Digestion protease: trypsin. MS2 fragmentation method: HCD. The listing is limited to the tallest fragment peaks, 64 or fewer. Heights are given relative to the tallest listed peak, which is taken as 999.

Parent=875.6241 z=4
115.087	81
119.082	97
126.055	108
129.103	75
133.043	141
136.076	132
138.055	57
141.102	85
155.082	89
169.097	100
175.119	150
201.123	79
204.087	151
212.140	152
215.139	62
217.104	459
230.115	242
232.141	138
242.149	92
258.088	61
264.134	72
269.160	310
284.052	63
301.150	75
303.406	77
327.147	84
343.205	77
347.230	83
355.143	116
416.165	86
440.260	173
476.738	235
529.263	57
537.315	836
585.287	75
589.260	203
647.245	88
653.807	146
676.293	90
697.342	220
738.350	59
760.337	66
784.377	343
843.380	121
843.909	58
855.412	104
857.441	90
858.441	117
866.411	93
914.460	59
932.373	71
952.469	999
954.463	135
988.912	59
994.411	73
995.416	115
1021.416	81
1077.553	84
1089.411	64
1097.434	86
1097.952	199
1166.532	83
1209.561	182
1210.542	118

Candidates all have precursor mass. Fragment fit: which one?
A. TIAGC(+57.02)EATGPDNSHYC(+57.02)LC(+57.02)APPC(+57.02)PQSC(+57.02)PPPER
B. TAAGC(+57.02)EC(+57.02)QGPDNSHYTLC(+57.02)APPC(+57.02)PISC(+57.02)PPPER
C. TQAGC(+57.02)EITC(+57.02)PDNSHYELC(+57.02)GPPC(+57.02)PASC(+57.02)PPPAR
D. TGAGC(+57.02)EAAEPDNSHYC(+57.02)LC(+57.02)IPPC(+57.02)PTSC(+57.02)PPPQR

C.

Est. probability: 0.99
Identified fragments: imm C(cam) = 133.043, imm Y = 136.076, internal PA-CO = 141.102, internal GP = 155.082, internal PA = 169.097, y(1)+ = 175.119, internal IT = 215.139, b(2)+ = 230.115, y(5)++ = 269.160, b(3)+ = 301.150, y(3)+ = 343.205, internal PPC(+57.02) = 355.143, y(4)+ = 440.260, y(9)++ = 476.738, y(5)+ = 537.315, b(6)+ = 647.245, y(12)++ = 653.807, y(6)+ = 697.342, b(7)+ = 760.337, y(7)+ = 784.377, b(8)-H2O+ = 843.380, y(8)+ = 855.412, b(16)++ = 932.373, y(9)+ = 952.469, b(17)++ = 988.912, b(9)+ = 1021.416, b(19)++ = 1097.434, y(11)+ = 1209.561